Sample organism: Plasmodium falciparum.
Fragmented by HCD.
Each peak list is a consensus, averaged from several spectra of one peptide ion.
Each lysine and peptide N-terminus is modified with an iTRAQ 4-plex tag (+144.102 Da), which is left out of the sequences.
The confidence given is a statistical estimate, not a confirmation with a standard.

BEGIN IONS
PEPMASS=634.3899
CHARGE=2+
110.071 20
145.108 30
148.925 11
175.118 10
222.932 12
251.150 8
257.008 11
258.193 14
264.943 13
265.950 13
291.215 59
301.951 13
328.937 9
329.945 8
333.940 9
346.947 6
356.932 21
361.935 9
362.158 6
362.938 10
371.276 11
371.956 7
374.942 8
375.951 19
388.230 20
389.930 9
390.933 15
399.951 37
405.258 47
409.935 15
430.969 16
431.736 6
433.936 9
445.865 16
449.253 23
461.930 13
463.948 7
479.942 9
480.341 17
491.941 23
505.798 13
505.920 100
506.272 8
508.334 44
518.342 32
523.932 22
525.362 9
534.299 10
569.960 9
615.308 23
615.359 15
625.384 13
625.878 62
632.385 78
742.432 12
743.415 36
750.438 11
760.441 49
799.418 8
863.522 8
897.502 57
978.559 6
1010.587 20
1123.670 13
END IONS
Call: IIHQNINK - 99%
Intensity explained: 54%
Annotation: 110.071 Imm-H, 145.108 cleaved tag, 251.150 IH internal, 258.193 b1, 291.215 y1, 371.276 b2, 388.230 y2-NH3, 405.258 y2, 449.253 y6++, 480.341 a3, 505.798 y7++, 508.334 b3, 518.342 y3, 615.359 y4-NH3, 625.384 p-H2O++, 625.878 p-NH3++, 632.385 y4, 743.415 y5-NH3, 750.438 b5, 760.441 y5, 863.522 b6, 897.502 y6, 1010.587 y7